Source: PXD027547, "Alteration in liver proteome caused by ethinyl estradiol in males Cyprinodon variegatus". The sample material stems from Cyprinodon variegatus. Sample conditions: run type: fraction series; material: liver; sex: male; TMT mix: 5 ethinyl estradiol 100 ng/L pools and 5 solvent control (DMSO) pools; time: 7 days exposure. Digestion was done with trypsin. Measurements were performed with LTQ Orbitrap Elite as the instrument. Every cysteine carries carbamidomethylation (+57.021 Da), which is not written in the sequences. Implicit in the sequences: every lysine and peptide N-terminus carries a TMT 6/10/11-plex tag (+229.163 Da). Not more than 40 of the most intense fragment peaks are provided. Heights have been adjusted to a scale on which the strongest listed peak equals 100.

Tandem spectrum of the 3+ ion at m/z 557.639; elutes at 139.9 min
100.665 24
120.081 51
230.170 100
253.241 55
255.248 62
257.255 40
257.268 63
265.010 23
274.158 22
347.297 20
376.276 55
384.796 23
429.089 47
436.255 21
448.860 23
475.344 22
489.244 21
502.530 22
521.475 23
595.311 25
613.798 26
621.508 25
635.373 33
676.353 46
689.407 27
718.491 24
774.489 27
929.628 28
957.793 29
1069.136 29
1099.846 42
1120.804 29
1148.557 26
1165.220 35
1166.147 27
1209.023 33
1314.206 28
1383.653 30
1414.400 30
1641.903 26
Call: GLM(ox)EAFAACVK - 90%
Bond coverage: 4 of 10
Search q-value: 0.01
Source protein: Si:dkey-16p21.8 (A0A3Q2DLT2)
Location: 39-49
Interpreted peaks:
  376.276 y1 +K
  475.344 y2 +V
  635.373 y3 +C
  676.353 b4
  120.081 Imm-F
  230.170 tag ion